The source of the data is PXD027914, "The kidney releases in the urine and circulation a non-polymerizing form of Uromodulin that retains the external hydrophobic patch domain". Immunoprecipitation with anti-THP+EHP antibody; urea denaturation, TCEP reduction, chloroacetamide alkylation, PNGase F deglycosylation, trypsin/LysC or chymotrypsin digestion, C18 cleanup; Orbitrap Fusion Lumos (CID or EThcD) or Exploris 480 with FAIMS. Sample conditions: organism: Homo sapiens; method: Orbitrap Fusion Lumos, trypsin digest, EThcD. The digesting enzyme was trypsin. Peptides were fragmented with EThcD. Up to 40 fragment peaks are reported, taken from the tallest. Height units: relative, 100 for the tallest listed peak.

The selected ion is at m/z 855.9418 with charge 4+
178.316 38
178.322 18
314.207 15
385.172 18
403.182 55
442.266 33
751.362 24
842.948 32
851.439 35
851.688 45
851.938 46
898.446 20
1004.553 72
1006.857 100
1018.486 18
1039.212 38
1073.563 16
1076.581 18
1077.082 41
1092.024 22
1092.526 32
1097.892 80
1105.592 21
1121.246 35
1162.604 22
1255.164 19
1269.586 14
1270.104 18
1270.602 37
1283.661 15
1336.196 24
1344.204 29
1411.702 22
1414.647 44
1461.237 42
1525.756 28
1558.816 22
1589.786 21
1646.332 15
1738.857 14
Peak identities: b4-H2O = 385.172, b4 = 403.182, c7 = 751.362, prec-H2O++++ = 851.439, prec-NH3++++ = 851.688, prec-NH3++++ iso1 = 851.938, c18++ = 898.446, z18++ = 1004.553, y28+++ = 1006.857, z29+++ = 1039.212, y30+++ = 1073.563, z20++ = 1076.581, z20++ iso1 = 1077.082, c21++ = 1092.024, c21++ iso1 = 1092.526, c31+++ = 1097.892, z22++ = 1162.604, c12-H = 1269.586, c24++ = 1270.104, c12 = 1270.602, z25++ = 1336.196, y25++ = 1344.204, c27++ = 1411.702, c14 = 1414.647, c29++ = 1525.756, c30++ = 1589.786, c31++ = 1646.332, c17 = 1738.857
Best candidate: DSSIPFSYIADGSGKPVGYSHDIQLAVVEQLK
Posterior probability: 99%
Theoretical neutral mass: 3419.7249 Da
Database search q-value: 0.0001
Residues the ladder does not order: D1-S2, P5-S7, Y8-A10, D11-G12, S13-G14, K15-V17, Y19-H21, D22-Q24, L25-V27, V28-E29